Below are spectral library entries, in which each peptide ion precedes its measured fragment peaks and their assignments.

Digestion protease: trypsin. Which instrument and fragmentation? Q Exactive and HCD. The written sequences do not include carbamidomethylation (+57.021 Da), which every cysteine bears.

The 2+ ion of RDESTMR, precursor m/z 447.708
70.065 40
72.081 3
73.047 5
74.060 4 imm. T
91.057 5
104.053 31 imm. M
110.071 3
111.991 11
112.087 18 imm. R-NH3
115.086 11
116.071 7
133.043 3
133.097 3
148.927 3
149.023 3
157.108 7 y1-H2O
158.092 30 y1-NH3
167.056 4
174.069 4
175.119 100 y1
185.091 3
213.086 4
227.114 3
246.127 26
255.109 7 b2-NH3
259.525 3
272.135 11 b2
274.123 12
289.133 6 y2-NH3
306.157 4 y2
357.224 3
359.031 3
360.029 6
361.026 26
373.177 3 a3
376.295 2
389.146 15
401.175 6 b3
413.197 5
417.184 3
418.184 7
425.695 10
426.290 2
430.226 6
430.696 3
431.207 23
438.701 8 p-H2O++
439.196 64 p-NH3++
445.321 2
470.200 3 b4-H2O
488.213 5 b4
494.238 11 y4
545.229 3
571.243 4 b5-H2O
572.235 3 b5-NH3
589.255 16 b5
605.273 3 y5-H2O
623.283 11 y5
648.275 3
692.302 11 a6
703.279 3 b6-NH3
720.300 17 b6
738.311 18 y6
811.450 3
835.357 4
Chance of being right: 0.99

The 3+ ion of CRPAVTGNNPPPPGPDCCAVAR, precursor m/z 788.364
167.118 3 int PP-CO
168.065 4
169.097 3 int PA
171.112 3 int AV
172.071 4 int GN
175.039 8
175.119 5 y1
177.054 4
187.108 3
195.113 3 int PP
201.123 4 int VT
203.102 4
204.087 11
205.097 4
207.065 100
213.086 3 int PD
215.139 3
217.118 6
226.118 6
228.134 5
233.113 3
242.149 3 int AVA
243.134 3
245.113 14
246.145 5
248.123 5
271.140 3
300.113 4 b2-NH3
301.113 4
317.140 5 b2
326.136 10
341.086 19
351.071 3
386.203 6
397.171 4
411.225 6
414.195 6 b3
439.221 12
468.209 7
477.218 7 b9-NH3++
485.226 4 b4
485.730 18 b9++
525.230 12
525.744 5 b10-NH3++
534.258 7 b10++
543.238 5
546.252 4
551.742 8 y10++
574.273 4 b11-NH3++
576.293 3 y5
582.781 3 b11++
583.293 4
584.299 15 b5
600.269 39 y11++
648.795 20 y12++
656.321 6
676.312 6
685.346 4 b6
686.337 3
697.322 28 y13++
705.366 3
731.352 4
736.324 12 y6
742.366 6 b7
770.377 4
856.414 18 b8
873.430 5
874.395 4
897.440 6
910.442 7
912.451 4
925.431 5
942.459 19 a9
948.403 7 y8
953.435 9 b9-NH3
954.425 4
961.936 3
967.472 3
970.453 64 b9
980.500 16
1005.425 8 y9
1027.955 3
1063.484 3
1067.513 6 b10
1068.502 3
1076.466 5
1099.519 3
1102.477 28 y10
1112.508 10
1117.529 4
1150.588 6
1181.528 4 y11-H2O
1182.511 4 y11-NH3
1199.531 46 y11
1202.555 4
1230.602 3
1296.584 38 y12
1301.680 4
1329.685 6
1393.640 5 y13
Chance of being right: 0.99

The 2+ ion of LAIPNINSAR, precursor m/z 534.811
86.097 100 imm. L/I
88.040 1
110.072 2
120.081 2
129.103 1
147.113 1
157.134 16 a2
167.082 2
175.120 4 y1
183.114 1
183.150 1
184.110 2 int PN-CO
185.129 44 b2
200.141 1
201.124 17
212.104 14 int PN
229.119 8
239.095 1
253.192 4
291.167 2
298.214 3 b3
300.156 5
325.187 3 int IPN
333.189 4 y3
369.183 2
377.697 5 y7-NH3++
386.210 29 y7++
422.208 1
428.226 3
430.206 1 y4-NH3
439.231 1 int PNIN
442.752 3 y8++
447.233 10 y4
541.312 2
560.317 11 y5
654.395 3
674.361 14 y6
685.326 1
754.386 2 y7-NH3
767.476 1
771.413 64 y7
838.513 2
884.493 2 y8
Chance of being right: 0.99

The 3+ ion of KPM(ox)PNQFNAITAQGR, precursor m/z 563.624
120.073 2
120.081 34 imm. F
129.102 6
136.075 1
145.097 2 int TA-CO
157.133 2
158.092 4 y1-NH3
173.092 3 int TA
175.119 5 y1
181.097 1
186.088 4 int NA
187.144 1 int IT-CO
191.055 3
209.128 1 b2-NH3
212.102 2 int PN
215.138 2 int IT
226.155 4 b2
231.113 2
232.140 3 y2
245.094 3 int PM(ox)
249.123 2
254.151 1
262.118 7 int FN
265.506 1
266.647 2 y5++
288.133 1
292.647 4 b5++
301.157 4
309.192 2 b3-CH4SO
323.133 1
325.159 2
325.715 1
326.146 2
333.155 2 int FNA
340.160 2 int PNQ
343.171 2 y3-NH3
348.163 2 b6-NH3++
355.180 2 b3-H2O
356.676 6 b6++
359.137 2 int M(ox)PN
360.198 8 y3
373.190 10 b3
389.695 1
397.185 1
399.186 4
401.218 1
407.699 3
414.211 1 y4-NH3
425.182 1
430.209 1 b7++
431.236 21 y4
458.711 2
479.219 3
482.242 2
487.237 3 b8++
488.255 4
490.748 2
508.748 1
514.740 1
515.256 4 y5-NH3
522.752 11 b9++
526.880 10
527.873 5
532.284 100 y5
544.873 8
548.270 2
556.779 4
584.290 8 b5
601.314 4 y11-H2O++
602.308 1
645.367 36 y6
648.346 8 b6-CH4SO
672.312 2 int PNQFNA
695.319 2 b6-NH3
712.344 26 b6
716.404 23 y7
740.376 1
795.412 7 b7-CH4SO
812.438 1 y8-H2O
830.446 19 y8
848.379 2
859.416 6 b7
909.449 3
964.478 2
973.458 3 b8
977.506 2 y9
980.489 7 b9-CH4SO
1044.487 10 b9
1128.206 2
Chance of being right: 0.99

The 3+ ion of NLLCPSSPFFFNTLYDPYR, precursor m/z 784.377
162.651 3
167.080 3 int PS-H2O
169.133 3
175.119 10 y1
183.112 5
185.091 4 int PS
200.140 21 a2
217.134 3 int PF-CO
228.134 22 b2
233.130 4
245.128 7 int PF
267.150 5
274.121 4 int LC
341.219 24 b3
358.243 7
359.174 4
392.195 5 int PFF
418.218 5
435.235 100 y3
464.283 4
494.799 5
511.267 5
539.264 5 int PFFF
550.260 7 y4
663.321 7
676.280 6
713.323 28 y5
747.442 7
804.456 7
821.503 5
826.407 19 y6
927.461 14 y7
1017.647 5
1041.500 22 y8
1171.540 9 y9-NH3
1188.577 18 y9
1318.615 7 y10-NH3
1890.020 7
2191.677 7
Chance of being right: 0.99